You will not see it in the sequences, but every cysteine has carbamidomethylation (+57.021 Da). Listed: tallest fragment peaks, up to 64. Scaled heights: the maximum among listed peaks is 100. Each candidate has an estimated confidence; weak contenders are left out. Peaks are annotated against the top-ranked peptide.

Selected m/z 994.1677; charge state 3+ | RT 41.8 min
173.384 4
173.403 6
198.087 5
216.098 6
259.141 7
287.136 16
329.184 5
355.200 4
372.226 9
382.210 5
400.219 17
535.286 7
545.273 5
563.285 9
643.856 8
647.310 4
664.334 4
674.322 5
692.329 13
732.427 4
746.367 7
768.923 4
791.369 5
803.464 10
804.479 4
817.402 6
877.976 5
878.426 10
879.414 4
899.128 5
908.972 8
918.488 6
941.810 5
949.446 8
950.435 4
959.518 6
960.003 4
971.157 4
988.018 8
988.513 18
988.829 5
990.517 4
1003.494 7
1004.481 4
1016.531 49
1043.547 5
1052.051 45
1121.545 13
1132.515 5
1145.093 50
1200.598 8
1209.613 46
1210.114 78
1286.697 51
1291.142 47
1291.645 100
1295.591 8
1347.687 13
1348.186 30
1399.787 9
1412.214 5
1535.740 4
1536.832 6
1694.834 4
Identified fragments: 732.43 = y7, 803.46 = y8, 918.49 = y9, 1286.70 = y13, 643.86 = y13++, 1399.79 = y14, 1536.83 = y15, 768.92 = y15++, 877.98 = y17++, 959.52 = y18++, 988.02 = y19++, 1016.53 = y20++, 1052.05 = y21++, 1145.09 = y22++, 1209.61 = y23++, 1291.14 = y24++, 1347.69 = y25++, 216.10 = b3, 287.14 = b4, 400.22 = b5, 563.29 = b6, 692.33 = b7, 949.45 = b9, 791.37 = b15++, 1043.55 = y21-NH3++, 1200.60 = y23-H2O++, 198.09 = b3-H2O, 382.21 = b5-H2O, 545.27 = b6-H2O, 674.32 = b7-H2O, 259.14 = a4, 372.23 = a5, 535.29 = a6, 664.33 = a7, 329.18 = int. SGAL, 988.51 = y19++ isotope, 1210.11 = y23++ isotope, 1291.65 = y24++ isotope, 1348.19 = y25++ isotope
Match: ASGALYEWAGGYAFHLPTVADAGKIEASK (very high)
Formula: C137H202N34O41; Calculated monoisotopic mass: 2979.4767 Da; Mass error: +1.5 ppm; Bonds covered: 16 of 28; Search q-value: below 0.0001; From protein: Uncharacterized protein (FEAC_09450, A0A0D8FVC6); Protein positions: 646-674; Measured neutral mass: 2979.481 Da; Peptide ends: one end was not made by the enzyme

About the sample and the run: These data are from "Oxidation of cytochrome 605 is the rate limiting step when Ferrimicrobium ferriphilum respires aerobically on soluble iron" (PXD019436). Organism(s): Ferrimicrobium acidiphilum DSM 19497. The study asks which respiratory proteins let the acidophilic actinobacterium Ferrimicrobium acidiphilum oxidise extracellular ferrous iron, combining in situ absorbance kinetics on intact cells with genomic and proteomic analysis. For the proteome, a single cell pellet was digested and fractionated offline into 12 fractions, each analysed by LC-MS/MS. Conditions of this sample: run type: fraction series; strain: DSM 19497; material: cells; fraction: basic reverse phase fraction 03. Proteolysis was carried out with trypsin. The instrument was Orbitrap Fusion, and the fragmentation method was HCD.